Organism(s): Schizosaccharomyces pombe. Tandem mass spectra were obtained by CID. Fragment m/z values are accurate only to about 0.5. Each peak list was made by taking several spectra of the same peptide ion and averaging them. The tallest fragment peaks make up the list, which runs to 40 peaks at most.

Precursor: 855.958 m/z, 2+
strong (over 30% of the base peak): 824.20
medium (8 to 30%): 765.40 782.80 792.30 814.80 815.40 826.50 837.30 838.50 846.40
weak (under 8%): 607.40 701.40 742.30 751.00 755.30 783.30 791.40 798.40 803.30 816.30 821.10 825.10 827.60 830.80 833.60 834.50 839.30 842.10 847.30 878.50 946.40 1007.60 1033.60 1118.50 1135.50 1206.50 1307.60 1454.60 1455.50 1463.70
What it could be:
1) KQFTAQEISAM[Oxidation]VLTK - almost certain
PTMs: oxidation on M11
Share of listed intensity explained: 30%
Cleavages seen: 11 of 14
Source protein: Ribosome-associated molecular chaperone sks2 (sks2, Q10284)
Stretches of unproven order: M11-L13, T14-K15
Peaks accounted for:
607.40 y5
765.40 y7
782.80 b14^2 or y14-H2O^2
792.30 y14^2
815.40 b7-H2O
878.50 y8
946.40 b8
1007.60 y9
1033.60 b9
1118.50 y10-NH3
1135.50 y10
1206.50 y11
1307.60 y12
1454.60 y13
1455.50 y13 M+1
1463.70 b13